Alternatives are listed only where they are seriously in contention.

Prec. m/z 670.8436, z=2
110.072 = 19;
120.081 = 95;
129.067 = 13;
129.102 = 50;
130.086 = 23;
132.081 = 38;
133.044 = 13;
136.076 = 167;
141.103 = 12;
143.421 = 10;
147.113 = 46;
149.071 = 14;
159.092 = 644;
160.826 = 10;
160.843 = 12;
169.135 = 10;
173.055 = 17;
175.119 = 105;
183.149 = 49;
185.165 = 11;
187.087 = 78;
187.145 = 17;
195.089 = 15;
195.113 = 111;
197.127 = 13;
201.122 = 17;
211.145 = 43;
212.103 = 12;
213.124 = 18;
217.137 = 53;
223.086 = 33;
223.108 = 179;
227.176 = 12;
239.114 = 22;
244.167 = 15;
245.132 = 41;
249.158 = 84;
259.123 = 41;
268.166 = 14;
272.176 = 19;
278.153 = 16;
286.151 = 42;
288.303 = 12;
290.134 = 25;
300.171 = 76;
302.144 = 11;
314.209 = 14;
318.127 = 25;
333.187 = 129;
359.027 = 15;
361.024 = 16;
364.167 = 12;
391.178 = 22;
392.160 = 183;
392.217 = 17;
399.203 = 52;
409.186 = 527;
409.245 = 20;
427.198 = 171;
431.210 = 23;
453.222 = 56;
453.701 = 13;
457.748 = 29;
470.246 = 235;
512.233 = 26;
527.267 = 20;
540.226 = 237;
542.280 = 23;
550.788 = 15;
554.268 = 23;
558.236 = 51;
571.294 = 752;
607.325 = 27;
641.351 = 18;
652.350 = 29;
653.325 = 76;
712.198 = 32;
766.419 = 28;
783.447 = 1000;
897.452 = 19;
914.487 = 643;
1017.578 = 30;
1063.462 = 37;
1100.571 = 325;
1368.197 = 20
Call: (-17.03)-QIW(+15.99)MLVTHGTR
P(correct): 98%
Molecular formula: C60H93N17O16S | Error: +1.5 ppm | Backbone bonds with an ion: 6 of 10
Annotated peaks: 783.447 -> y7 | 571.294 -> y5 | 159.092 -> imm W | 914.487 -> y8 | 409.186 -> b3-H2O | 540.226 -> b4-H2O | 470.246 -> y4 | 427.198 -> b3 | 333.187 -> y3 | 175.119 -> y1 | 453.222 -> y4-NH3 | 217.137 -> int(ML-CO) | 399.203 -> a3 | 558.236 -> b4 | 286.151 -> y5^2 | 245.132 -> int(ML) | 457.748 -> y8^2 | 652.350 -> y6-H2O | 766.419 -> y7-NH3 | 554.268 -> y5-NH3 | 239.114 -> int(TH) | 110.072 -> imm H | 201.122 -> int(VT) | 195.089 -> int(HG) | 314.209 -> int(LVT) | 197.127 -> a2

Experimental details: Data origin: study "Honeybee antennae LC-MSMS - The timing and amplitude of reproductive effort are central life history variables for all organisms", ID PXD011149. The origin of the sample is Apis mellifera. Protease: trypsin. Acquisition was done on Q Exactive.